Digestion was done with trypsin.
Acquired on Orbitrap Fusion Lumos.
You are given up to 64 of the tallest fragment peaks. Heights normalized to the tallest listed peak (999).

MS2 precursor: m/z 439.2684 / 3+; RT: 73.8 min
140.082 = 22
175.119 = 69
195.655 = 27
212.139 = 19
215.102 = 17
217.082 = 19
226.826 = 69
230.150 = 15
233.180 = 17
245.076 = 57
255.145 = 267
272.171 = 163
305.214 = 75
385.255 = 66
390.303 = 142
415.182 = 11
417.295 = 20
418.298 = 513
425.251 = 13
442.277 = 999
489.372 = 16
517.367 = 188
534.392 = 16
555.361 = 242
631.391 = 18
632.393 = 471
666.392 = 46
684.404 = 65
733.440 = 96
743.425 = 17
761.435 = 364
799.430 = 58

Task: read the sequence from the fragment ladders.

The uncharged mass of the precursor at m/z 439.2684 (3+) is 1314.783 Da.

Beginning at water plus a proton (19.018), read the y ions from the C-terminus:
y1 175.119: +156.101 = R
y2 272.171: +97.052 = P
y3 385.255: +113.084 = L/I
y4 442.277: +57.022 = G
y5 555.361: +113.084 = L/I
y6 684.404: +129.043 = E
y7 799.430: +115.026 = D
The gap from the last y ion to the whole peptide (MH+) is 516.36, which corresponds to possibly L/I + V, after taking off the terminal +304.21 (order not shown)

With a proton (1.007) as the starting point, the b ladder from the N-terminus reads:
b1 418.298: +417.291 = L/I with the terminal +304.21
b2 517.367: +99.069 = V
b3 632.393: +115.026 = D
b4 761.435: +129.042 = E

Result: (+304.21)-IVDEIGLPR, 1314.783 Da (calculated). The ladders do not distinguish L from I.

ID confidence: high
Peak assignments:
175.119  y_1
215.102  int. VD
217.082  int. DE-CO
245.076  int. DE
255.145  y_2-NH3
272.171  y_2
305.214  intact tag
385.255  y_3
390.303  a_1
415.182  int. DEIG
418.298  b_1
425.251  y_4-NH3
442.277  y_4
489.372  a_2
517.367  b_2
555.361  y_5
632.393  b_3
666.392  y_6-H2O
684.404  y_6
733.440  a_4
743.425  b_4-H2O
761.435  b_4
799.430  y_7